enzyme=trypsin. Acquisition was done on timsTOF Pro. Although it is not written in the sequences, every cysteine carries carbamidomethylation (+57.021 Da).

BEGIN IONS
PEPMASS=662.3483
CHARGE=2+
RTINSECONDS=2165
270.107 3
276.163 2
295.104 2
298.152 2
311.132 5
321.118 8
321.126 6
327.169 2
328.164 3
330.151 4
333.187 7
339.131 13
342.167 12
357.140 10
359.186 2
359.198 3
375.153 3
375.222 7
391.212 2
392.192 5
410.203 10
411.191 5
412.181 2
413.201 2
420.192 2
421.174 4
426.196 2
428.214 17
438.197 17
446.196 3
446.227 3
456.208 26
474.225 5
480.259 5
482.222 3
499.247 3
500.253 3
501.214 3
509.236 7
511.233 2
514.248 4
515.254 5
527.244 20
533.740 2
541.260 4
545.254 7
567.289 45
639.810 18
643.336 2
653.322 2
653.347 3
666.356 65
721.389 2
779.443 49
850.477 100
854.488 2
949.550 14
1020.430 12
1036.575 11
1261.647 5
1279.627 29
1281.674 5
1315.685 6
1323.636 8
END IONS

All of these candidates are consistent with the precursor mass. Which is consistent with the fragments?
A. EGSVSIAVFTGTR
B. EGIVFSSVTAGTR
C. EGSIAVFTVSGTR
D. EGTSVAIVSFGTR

Candidate D.

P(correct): 0.99
Peak labels: {"b3-H2O": 270.107, "y2": 276.163, "y3": 333.187, "b4-H2O": 357.140, "b4": 375.153, "a5": 446.227, "b5-H2O": 456.208, "b5": 474.225, "y4": 480.259, "b6-H2O": 527.244, "b6": 545.254, "y5": 567.289, "precursor-H2O²⁺": 653.347, "y6": 666.356, "y7": 779.443, "y8": 850.477, "y9": 949.550, "y10": 1036.575}